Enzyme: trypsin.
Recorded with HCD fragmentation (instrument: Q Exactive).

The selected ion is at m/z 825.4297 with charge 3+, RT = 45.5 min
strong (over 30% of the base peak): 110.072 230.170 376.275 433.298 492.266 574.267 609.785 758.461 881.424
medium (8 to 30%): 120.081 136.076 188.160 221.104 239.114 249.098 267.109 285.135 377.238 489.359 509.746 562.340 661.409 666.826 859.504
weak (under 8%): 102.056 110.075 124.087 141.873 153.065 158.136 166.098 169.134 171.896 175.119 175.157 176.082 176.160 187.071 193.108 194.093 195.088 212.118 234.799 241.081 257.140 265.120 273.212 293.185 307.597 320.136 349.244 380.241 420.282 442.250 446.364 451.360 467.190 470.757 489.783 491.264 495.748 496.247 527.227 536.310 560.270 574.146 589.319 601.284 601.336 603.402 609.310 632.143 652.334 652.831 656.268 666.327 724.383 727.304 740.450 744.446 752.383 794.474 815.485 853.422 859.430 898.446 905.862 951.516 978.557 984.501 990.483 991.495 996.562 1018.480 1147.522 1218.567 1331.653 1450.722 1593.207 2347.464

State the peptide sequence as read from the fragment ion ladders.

Since the precursor at m/z 825.4297 has charge 3+, its neutral mass is 2473.267 Da.

y ladder (C-terminus first), start = water + proton (19.018):
y1 376.275: +357.257 = K(+229.16)
y2 433.298: +57.023 = G
y3 562.340: +129.042 = E
y4 661.409: +99.069 = V
y5 758.461: +97.052 = P
y6 859.504: +101.043 = T
y7 996.562: +137.058 = H
Step from the final y ion to the whole peptide (MH+): 1477.71 = a gap, left open

The b series goes from the N-terminus, and its starting value is a proton (1.007):
b1 377.238: +376.231 = F with the terminal +229.16
b2 492.266: +115.028 = D
b3 589.319: +97.053 = P
b4 752.383: +163.064 = Y
b5 881.424: +129.041 = E
b6 1018.480: +137.056 = H
b7 1147.522: +129.042 = E
b8 1218.567: +71.045 = A
b9 1331.653: +113.086 = L/I

From b 1331.653, y 996.562 and the neutral mass: 147.07 = F

The peptide in the match is [TMT6plex]-FDPYEHEALFHTPVEGK[TMT6plex], at 2473.268 Da by calculation. The mass differences alone cannot distinguish L from I.

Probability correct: 99%
Assigned peaks: 102.056 immonium E | 110.072 immonium H | 120.081 immonium F | 136.076 immonium Y | 187.071 internal EG | 221.104 internal HT-18 | 230.170 tag ion | 239.114 internal HT | 249.098 internal EH-18 | 257.140 internal FH-28 | 267.109 internal EH | 285.135 internal FH | 349.244 a1 | 376.275 y1 | 377.238 b1 | 433.298 y2 | 467.190 internal EHEA | 489.783 y7-18^2 | 492.266 b2 | 509.746 b6^2 | 527.227 internal PYEH | 562.340 y3 | 574.267 b7^2 | 589.319 b3 | 609.785 b8^2 | 656.268 internal PYEHE | 661.409 y4 | 666.327 b9^2 | 724.383 a4 | 727.304 internal PYEHEA | 740.450 y5-18 | 752.383 b4 | 758.461 y5 | 859.504 y6 | 881.424 b5 | 978.557 y7-18 | 990.483 a6 | 991.495 a6 isotope | 996.562 y7 | 1018.480 b6 | 1147.522 b7 | 1218.567 b8 | 1331.653 b9